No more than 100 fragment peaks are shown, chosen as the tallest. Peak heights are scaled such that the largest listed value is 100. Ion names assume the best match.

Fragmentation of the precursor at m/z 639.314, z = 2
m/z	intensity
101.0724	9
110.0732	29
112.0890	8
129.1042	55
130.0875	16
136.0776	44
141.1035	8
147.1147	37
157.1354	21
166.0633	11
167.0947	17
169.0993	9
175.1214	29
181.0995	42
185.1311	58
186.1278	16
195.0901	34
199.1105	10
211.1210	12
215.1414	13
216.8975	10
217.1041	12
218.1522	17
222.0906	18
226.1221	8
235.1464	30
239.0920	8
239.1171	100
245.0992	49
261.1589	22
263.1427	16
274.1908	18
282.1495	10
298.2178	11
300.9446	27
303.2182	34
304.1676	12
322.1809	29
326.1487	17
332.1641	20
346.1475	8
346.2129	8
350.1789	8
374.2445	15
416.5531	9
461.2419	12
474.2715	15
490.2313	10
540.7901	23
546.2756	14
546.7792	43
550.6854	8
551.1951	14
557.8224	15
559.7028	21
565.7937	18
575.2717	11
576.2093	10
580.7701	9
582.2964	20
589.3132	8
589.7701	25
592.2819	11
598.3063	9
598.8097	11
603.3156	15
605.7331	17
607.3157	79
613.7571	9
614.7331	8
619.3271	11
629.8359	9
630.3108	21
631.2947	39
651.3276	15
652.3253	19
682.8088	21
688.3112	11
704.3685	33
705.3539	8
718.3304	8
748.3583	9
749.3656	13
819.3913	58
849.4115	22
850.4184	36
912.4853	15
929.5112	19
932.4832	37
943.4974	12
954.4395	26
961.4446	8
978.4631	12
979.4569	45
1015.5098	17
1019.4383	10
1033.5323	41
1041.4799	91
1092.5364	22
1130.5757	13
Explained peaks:
immonium Q	101.07
y1-H2O	129.10
y1-NH3	130.09
y1	147.11
b2-CH4SO	181.10
a2	217.10
y2	218.15
b2	245.10
b3-CH4SO	282.15
b3	346.15
y3	346.21
y4	474.27
y10^2	565.79
y5	603.32
precursor-CH4SO^2	607.32
precursor-H2O^2	630.31
y6	704.37
y7	819.39
y8	932.48
y9-H2O	1015.51
y9	1033.53
y10	1130.58
Potential peptides:
1) M(ox)PTLDTEQQAK	99%
Mods: oxidation on M1
Formula: C52H88N14O21S
Intensity explained: 29%
From protein: Polysaccharide biosynthesis protein (KIJ12_08310, A0A9Q3SZW6)
Measured neutral mass: 1276.613 Da
Apparently also in the isolation window: THSSFQMAENK/2 at m/z 640.30, with b2 239.12, y2 261.16, b3 326.15, y4 461.24, y5 592.28, b6 688.31, b9 1019.44, y9 1041.48

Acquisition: The sample: material: bacterial cells; medium: meat simulation medium; time: exponential growth phase. For digestion, trypsin was used. Instrument used: Q Exactive HF-X. Fragmentation used: HCD.